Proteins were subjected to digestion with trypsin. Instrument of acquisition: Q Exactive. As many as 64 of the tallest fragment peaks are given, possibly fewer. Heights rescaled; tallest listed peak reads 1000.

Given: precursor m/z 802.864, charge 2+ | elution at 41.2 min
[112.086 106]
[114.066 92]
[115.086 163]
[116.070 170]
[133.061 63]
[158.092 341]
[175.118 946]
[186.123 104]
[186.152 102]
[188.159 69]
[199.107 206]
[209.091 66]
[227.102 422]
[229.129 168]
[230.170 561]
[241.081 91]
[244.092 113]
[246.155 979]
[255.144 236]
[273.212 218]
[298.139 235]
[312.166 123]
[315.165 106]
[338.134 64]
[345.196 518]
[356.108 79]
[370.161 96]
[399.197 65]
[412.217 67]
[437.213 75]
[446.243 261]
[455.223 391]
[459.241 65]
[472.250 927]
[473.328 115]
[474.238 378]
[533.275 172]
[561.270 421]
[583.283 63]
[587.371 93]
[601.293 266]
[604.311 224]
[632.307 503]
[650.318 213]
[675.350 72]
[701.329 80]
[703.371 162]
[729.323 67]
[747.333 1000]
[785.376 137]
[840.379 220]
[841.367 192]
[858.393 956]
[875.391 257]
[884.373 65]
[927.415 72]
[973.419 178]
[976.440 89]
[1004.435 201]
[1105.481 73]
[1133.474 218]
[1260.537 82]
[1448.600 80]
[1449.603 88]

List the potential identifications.
[TMT6plex]-DESAN[Deamidated]QEEPEAR 99%

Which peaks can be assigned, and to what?
112.086 immonium R-NH3
158.092 y(1)-NH3
175.118 y(1)
199.107 int. EP-CO
209.091 int. EP-H2O
227.102 int. EP
229.129 y(2)-NH3
230.170 cleaved tag
244.092 int. N[Deamidated]Q
246.155 y(2)
298.139 int. PEA
345.196 b(1)
446.243 a(2)
455.223 y(4)-NH3
472.250 y(4)
474.238 b(2)
533.275 a(3)
561.270 b(3)
583.283 y(5)-H2O
601.293 y(5)
604.311 a(4)
632.307 b(4)
729.323 b(5)-H2O
747.333 b(5)
840.379 y(7)-H2O
841.367 y(7)-NH3
858.393 y(7)
875.391 b(6)
973.419 y(8)
976.440 a(7)
1004.435 b(7)
1105.481 a(8)
1133.474 b(8)
1260.537 y(11)

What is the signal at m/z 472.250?
You are looking at y(4) at m/z 472.250, which corresponds to the last 4 residues (PEAR), charge 1+.